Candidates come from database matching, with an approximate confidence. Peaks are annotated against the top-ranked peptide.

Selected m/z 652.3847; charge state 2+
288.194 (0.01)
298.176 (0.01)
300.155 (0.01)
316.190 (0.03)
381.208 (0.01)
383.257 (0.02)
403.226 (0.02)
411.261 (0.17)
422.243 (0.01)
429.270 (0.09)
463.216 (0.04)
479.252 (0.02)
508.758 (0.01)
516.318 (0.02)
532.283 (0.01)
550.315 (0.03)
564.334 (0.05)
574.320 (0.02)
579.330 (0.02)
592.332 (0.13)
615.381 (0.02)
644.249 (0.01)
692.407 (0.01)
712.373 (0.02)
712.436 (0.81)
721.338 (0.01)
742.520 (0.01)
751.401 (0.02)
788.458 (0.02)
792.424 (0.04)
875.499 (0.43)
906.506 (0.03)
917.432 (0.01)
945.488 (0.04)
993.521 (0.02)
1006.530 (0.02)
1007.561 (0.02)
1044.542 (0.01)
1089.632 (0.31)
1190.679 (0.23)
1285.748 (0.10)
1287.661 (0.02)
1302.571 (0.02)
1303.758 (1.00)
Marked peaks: 288.194 [internal TK(+86.04)-CO], 298.176 [internal TK(+86.04)-H2O], 316.190 [internal TK(+86.04)], 403.226 [y3], 411.261 [b3-H2O], 429.270 [b3], 479.252 [internal TK(+86.04)Y], 516.318 [y4], 574.320 [b4-H2O], 592.332 [b4], 615.381 [y5], 712.436 [y6], 788.458 [b6], 875.499 [y7], 1089.632 [y8], 1190.679 [y9], 1303.758 [p]
Top hit: ITK(+86.04)YPVLVER (prob. 0.90)
PTMs: hydroxyisobutyrylation on K3
Elemental formula: C61H102N14O17
Precursor error: +0.1 ppm
Bonds covered: 7 of 9
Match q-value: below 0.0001
Measured neutral mass: 1302.755 Da

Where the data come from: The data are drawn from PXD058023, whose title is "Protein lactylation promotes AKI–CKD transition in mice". Biological source: Mus musculus. The sample: material: kidney. Digestion was done with trypsin. Tandem mass spectra were obtained on timsTOF Pro. Fragment peaks have been charge-reduced to 1+ wherever their charge could be determined.